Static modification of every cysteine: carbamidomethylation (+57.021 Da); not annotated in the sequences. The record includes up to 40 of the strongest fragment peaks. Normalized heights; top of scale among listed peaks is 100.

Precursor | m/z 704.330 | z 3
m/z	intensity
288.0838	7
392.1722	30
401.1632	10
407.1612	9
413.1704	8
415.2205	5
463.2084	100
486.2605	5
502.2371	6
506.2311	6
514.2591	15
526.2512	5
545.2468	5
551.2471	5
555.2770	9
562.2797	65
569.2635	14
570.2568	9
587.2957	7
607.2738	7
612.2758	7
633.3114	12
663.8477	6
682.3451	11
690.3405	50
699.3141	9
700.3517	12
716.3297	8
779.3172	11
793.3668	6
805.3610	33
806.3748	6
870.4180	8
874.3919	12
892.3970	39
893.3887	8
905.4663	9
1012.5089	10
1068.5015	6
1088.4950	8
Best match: IGDDLSVSTW[Dioxidation]LSDGAVAGCR [90%]
Modifications: dioxidation on W10 | Monoisotopic mass: 2109.9637 Da | Matched intensity: 72% | Bonds covered: 11 of 19 | Observed mass: 2109.968 Da
Fragment assignments: 288.0838 is internal-GDD; 392.1722 is y3; 401.1632 is b4; 415.2205 is internal-DLSV; 463.2084 is y4; 514.2591 is b5; 545.2468 is y5-NH3; 562.2797 is y5; 612.2758 is y11 2+; 633.3114 is y6; 682.3451 is b7-H2O; 690.3405 is y7; 700.3517 is b7; 805.3610 is y8; 870.4180 is b9-H2O; 874.3919 is y9-H2O; 892.3970 is y9; 1088.4950 is b10-H2O

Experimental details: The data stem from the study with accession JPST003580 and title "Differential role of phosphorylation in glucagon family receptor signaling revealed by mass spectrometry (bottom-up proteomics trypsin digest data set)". The sample analysed here came from Homo sapiens. Recorded for this sample: strain: FreeStyle 293-F; material: cells; treatment: vehicle (DMSO); time: 10 min. Peptides were produced with trypsin as the protease.